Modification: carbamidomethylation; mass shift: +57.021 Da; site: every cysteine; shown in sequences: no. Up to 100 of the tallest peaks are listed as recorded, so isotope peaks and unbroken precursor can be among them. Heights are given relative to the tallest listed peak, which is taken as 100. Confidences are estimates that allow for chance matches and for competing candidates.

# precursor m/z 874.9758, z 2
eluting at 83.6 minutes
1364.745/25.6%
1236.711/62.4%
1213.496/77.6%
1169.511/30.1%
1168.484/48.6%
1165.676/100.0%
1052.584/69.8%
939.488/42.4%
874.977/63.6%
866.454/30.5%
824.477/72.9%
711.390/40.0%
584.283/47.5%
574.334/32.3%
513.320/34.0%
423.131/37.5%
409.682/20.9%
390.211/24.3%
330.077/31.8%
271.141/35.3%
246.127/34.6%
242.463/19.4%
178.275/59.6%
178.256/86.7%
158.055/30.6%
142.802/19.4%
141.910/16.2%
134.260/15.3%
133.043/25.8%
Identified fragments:
  158.055 b1
  271.141 b2
  390.211 y4
  574.334 y6
  584.283 b5
  711.390 y7
  824.477 y8
  866.454 p-NH3++
  874.977 p++
  939.488 y9
  1052.584 y10
  1165.676 y11
  1236.711 y12
  1364.745 y13
Candidate: (carb)-NLNQALLDLHALGSAR - moderate, 75%
Measured neutral mass: 1747.937 Da

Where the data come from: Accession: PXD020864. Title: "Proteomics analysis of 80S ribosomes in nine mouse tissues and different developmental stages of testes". Organism: Mus musculus. The study profiles the protein composition of 80S monosomes purified from nine adult mouse tissues to look for tissue-specific ribosome heterogeneity. It also profiles testes at 1, 2, 3 and 4 weeks after birth to follow ribosome composition during testis development. The sample: material: kidney; time: adult; extract: 80S ribosome (monosome) proteins. Enzyme: trypsin. The instrument in this experiment was Orbitrap Fusion Lumos; ions were fragmented by HCD.